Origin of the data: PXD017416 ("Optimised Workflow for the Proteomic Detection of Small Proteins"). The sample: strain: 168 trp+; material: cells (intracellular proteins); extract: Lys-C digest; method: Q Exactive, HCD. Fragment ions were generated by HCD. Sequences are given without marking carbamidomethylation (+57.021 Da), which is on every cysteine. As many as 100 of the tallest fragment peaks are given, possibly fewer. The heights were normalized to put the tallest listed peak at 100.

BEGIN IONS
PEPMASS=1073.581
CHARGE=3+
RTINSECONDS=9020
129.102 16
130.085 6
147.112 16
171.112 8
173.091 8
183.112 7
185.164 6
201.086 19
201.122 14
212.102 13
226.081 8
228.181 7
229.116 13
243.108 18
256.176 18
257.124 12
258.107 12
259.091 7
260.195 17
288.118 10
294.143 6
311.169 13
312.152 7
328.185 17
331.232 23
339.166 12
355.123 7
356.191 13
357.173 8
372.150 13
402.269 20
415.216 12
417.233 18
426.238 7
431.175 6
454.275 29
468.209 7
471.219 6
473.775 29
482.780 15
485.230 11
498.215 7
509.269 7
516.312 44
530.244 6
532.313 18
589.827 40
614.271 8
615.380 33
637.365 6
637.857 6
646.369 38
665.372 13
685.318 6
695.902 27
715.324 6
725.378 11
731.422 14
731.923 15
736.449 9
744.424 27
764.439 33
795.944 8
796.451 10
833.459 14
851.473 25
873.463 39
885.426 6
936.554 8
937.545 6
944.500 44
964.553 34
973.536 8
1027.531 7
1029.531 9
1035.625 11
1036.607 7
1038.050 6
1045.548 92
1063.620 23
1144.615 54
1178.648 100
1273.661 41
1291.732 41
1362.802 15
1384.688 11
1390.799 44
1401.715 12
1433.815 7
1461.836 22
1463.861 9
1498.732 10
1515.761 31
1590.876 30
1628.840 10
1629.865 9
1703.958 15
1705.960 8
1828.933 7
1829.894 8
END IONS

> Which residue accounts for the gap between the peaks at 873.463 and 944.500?
Peak-to-peak difference 71.037; matches alanine (A), residue mass 71.037.

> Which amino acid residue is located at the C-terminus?
K = lysine.

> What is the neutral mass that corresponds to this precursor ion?
The value is 3217.721 Da, the product of (m/z − 1.00728) and 3.

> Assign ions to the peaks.
b11 = 1178.648, y10 = 1045.548, y11 = 1144.615, y9 = 944.500, y5 = 516.312, b13 = 1390.799, b12 = 1291.732, y12 = 1273.661, b11^2 = 589.827, y8 = 873.463, b12^2 = 646.369, b9 = 964.553, y6 = 615.380, b7 = 764.439, y14 = 1515.761, b15 = 1590.876, b4 = 454.275, b9-H2O^2 = 473.775, y7 = 744.424, b13^2 = 695.902, b8 = 851.473, y3 = 331.232, b10 = 1063.620, b14 = 1461.836, y4 = 402.269, internal AE = 201.086, b2 = 256.176, b10^2 = 532.313, internal NQ = 243.108, b8-H2O^2 = 417.233, internal LVD = 328.185, y2 = 260.195, y1-H2O = 129.102, y1 = 147.112, b16 = 1703.958, b14^2 M+1 = 731.923, b9^2 = 482.780, a13 = 1362.802, b8-H2O = 833.459, internal SL = 201.122, b14^2 = 731.422, internal LNQ = 356.191, internal DL = 229.116, internal NQE = 372.150, b6 = 665.372, internal PN = 212.102, internal PNV = 311.169, y13 = 1401.715, internal NAA = 257.124, internal ELN-H2O = 339.166, internal SLVD = 415.216, internal QE = 258.107, y13-NH3 = 1384.688, internal ELNQ = 485.230, a10 = 1035.625, b15^2 M+1 = 796.451, y14-NH3 = 1498.732, y15 = 1628.840, b18^2 = 973.536, a9 = 936.554, internal ELN = 357.173, b15^2 = 795.944, internal TA = 173.091, internal VA = 171.112, a2 = 228.181, y17 = 1828.933, internal PTPNV = 509.269, internal SL-H2O = 183.112, b8^2 = 426.238, internal EE = 259.091, y10-H2O = 1027.531, b12-H2O^2 = 637.365, y1-NH3 = 130.085, b19^2 = 1038.050, internal NQEV = 471.219, internal TAEE = 431.175, b12-NH3^2 = 637.857

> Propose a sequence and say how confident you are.
RVPTPNVSLVDLVAELNQEVTAEEVNAALK
Match confidence: 99%